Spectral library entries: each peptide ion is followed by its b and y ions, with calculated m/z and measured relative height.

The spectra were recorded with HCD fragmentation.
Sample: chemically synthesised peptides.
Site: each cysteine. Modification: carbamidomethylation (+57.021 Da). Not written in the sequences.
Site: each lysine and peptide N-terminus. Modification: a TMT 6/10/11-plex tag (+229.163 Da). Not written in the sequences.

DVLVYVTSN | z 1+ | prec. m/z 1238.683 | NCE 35
133.061 10 y1
220.093 10 y2
321.140 10 y3
345.197 360 b1
444.266 549 b2
557.350 999 b3
656.418 849 b4
819.481 450 b5
918.550 140 b6
1019.597 30 b7

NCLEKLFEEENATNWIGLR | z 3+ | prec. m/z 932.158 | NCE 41
175.119 999 y1
288.203 170 y2
344.213 659 b1
345.224 220 y3
458.309 220 y4
504.244 849 b2
552.318 509 b5++
608.860 280 b6++
617.328 410 b3
644.388 150 y5
682.394 200 b7++
746.370 749 b4
746.915 290 b8++
758.431 170 y6
811.437 190 b9++
859.478 130 y7
875.958 170 b10++
930.516 200 y8
932.979 220 b11++
1044.558 230 y9
1103.628 70 b5
1173.601 190 y10
1302.644 120 y11
1431.686 100 y12
1578.755 90 y13
1691.839 50 y14

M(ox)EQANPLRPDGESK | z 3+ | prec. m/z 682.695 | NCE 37
376.276 143 y1
431.229 71 y6++
463.308 214 y2
593.316 71 b8++
614.348 214 y9++
649.372 999 y4
671.370 71 y10++
699.356 214 b10++
705.344 71 b4
706.888 143 y11++
764.399 143 y5
770.918 214 y12++
819.387 143 b5
835.439 285 y13++
861.452 714 y6

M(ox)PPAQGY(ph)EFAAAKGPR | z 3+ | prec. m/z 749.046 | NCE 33
175.119 60 y1
272.172 90 y2
329.193 150 y3
343.729 110 y4++
377.206 999 b1
379.248 110 y5++
414.766 110 y6++
450.285 140 y7++
474.258 50 b2
523.819 200 y8++
588.340 50 y9++
642.348 80 b4
686.451 50 y4
709.855 20 y10++
738.366 100 y11++
757.488 70 y5
770.407 70 b5
827.428 40 b6
828.525 60 y6
837.914 120 y13++
899.562 60 y7
934.966 809 y15++
1199.500 30 b8

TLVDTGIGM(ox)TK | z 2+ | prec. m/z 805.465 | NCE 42
331.218 949 b1
376.276 999 y1
444.302 779 b2
477.323 280 y2
543.370 320 b3
658.397 609 b4
681.380 30 y4
759.445 120 b5
816.466 270 b6
851.486 10 y6
929.551 90 b7
986.572 90 b8

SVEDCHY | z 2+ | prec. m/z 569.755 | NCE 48
182.081 10 y1
317.202 629 b1
319.140 200 y2
416.271 420 b2
479.171 20 y3
545.313 440 b3
660.340 999 b4
820.371 40 b5